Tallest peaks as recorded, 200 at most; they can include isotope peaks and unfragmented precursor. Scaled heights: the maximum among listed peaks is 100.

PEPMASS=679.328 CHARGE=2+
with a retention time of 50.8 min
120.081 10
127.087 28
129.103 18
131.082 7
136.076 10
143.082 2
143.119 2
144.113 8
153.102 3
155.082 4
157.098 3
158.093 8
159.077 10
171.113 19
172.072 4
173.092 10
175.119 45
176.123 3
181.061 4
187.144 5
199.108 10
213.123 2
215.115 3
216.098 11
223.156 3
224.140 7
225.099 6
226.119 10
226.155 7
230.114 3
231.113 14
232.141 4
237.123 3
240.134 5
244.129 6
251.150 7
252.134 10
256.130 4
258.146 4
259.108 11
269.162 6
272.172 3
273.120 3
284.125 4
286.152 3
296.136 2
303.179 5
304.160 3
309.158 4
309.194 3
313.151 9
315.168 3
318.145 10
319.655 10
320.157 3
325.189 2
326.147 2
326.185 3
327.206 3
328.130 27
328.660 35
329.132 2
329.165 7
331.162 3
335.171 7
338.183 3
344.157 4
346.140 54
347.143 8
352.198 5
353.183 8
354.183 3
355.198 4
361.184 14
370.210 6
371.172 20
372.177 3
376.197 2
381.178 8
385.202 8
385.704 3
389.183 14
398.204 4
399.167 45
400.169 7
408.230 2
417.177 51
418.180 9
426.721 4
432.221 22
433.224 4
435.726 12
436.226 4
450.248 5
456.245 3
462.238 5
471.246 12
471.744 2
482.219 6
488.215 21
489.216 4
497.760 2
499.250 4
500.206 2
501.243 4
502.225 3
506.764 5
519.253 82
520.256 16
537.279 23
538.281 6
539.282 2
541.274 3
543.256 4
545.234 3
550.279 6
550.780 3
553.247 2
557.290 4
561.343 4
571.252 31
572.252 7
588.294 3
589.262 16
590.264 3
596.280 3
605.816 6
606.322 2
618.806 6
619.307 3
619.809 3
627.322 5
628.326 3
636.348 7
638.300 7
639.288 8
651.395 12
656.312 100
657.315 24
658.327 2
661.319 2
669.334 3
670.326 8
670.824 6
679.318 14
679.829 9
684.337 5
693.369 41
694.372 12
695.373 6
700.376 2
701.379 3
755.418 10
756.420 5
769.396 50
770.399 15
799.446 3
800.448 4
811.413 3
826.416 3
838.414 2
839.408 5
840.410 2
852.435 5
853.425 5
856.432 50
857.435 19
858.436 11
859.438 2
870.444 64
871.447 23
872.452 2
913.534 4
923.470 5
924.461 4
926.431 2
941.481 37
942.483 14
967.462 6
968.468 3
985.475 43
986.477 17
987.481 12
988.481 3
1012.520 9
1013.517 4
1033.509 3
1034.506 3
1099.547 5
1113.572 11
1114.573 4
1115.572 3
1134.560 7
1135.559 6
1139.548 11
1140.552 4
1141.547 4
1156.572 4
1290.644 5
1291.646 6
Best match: [Gln->pyro-Glu]-QFSAATLHSAGER
ID confidence: 0.99
Modifications: cyclisation to pyroglutamate on the N-terminus
Elemental formula: C58H88N18O20
Share of listed intensity explained: 61%
Backbone bonds with an ion: 11 of 12
What each peak is:
mz,ion
175.119,y(1)
304.160,y(2)
361.184,y(3)
432.221,y(4)
519.253,y(5)
656.312,y(6)
328.660,y(6)²⁺
769.396,y(7)
385.202,y(7)²⁺
870.444,y(8)
435.726,y(8)²⁺
941.481,y(9)
471.246,y(9)²⁺
1012.520,y(10)
506.764,y(10)²⁺
1099.547,y(11)
550.279,y(11)²⁺
259.108,b(2)
346.140,b(3)
417.177,b(4)
488.215,b(5)
589.262,b(6)
839.408,b(8)
926.431,b(9)
158.093,y(1)-NH3
286.152,y(2)-H2O
344.157,y(3)-NH3
501.243,y(5)-H2O
502.225,y(5)-NH3
638.300,y(6)-H2O
639.288,y(6)-NH3
319.655,y(6)-H2O²⁺
376.197,y(7)-H2O²⁺
852.435,y(8)-H2O
853.425,y(8)-NH3
426.721,y(8)-H2O²⁺
923.470,y(9)-H2O
924.461,y(9)-NH3
462.238,y(9)-H2O²⁺
497.760,y(10)-H2O²⁺
541.274,y(11)-H2O²⁺
328.130,b(3)-H2O
399.167,b(4)-H2O
571.252,b(6)-H2O
684.337,b(7)-H2O
231.113,a(2)
318.145,a(3)
389.183,a(4)
811.413,a(8)
670.326,parent-H2O²⁺
131.082,int. SA-CO
143.082,int. AA
155.082,int. AT-H2O
159.077,int. SA
173.092,int. AT
216.098,int. SAG
223.156,int. LH-CO
225.099,int. HS
226.119,int. AAT-H2O
230.114,int. SAA
244.129,int. AAT
251.150,int. LH
296.136,int. HSA
331.162,int. SAAT
338.183,int. LHS
352.198,int. TLH
120.081,immonium F
176.123,y(1) 13C
320.157,y(6)-H2O²⁺ 13C
329.132,b(3)-H2O 13C
329.165,y(6)²⁺ 13C
347.143,b(3) 13C
385.704,y(7)²⁺ 13C
400.169,b(4)-H2O 13C
418.180,b(4) 13C
433.224,y(4) 13C
436.226,y(8)²⁺ 13C
471.744,y(9)²⁺ 13C
489.216,b(5) 13C
520.256,y(5) 13C
550.780,y(11)²⁺ 13C
572.252,b(6)-H2O 13C
590.264,b(6) 13C
657.315,y(6) 13C
670.824,parent-H2O²⁺ 13C
770.399,y(7) 13C
840.410,b(8) 13C
871.447,y(8) 13C
872.452,y(8) 13C2
942.483,y(9) 13C
1013.517,y(10) 13C

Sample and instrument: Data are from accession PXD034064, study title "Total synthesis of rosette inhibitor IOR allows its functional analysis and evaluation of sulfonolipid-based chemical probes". The study examines the function and protein binding partners of the bacterial sulfonolipid IOR-1A, an inhibitor of rosette formation in the choanoflagellate Salpingoeca rosetta. Synthetic photoaffinity IOR probes were applied to live cells or lysates of S. rosetta and of the bacteria Algoriphagus machipongonensis and Echinicola pacifica. After UV crosslinking, probe-bound proteins were enriched and identified by chemical proteomics. Peptides were generated by digestion with trypsin.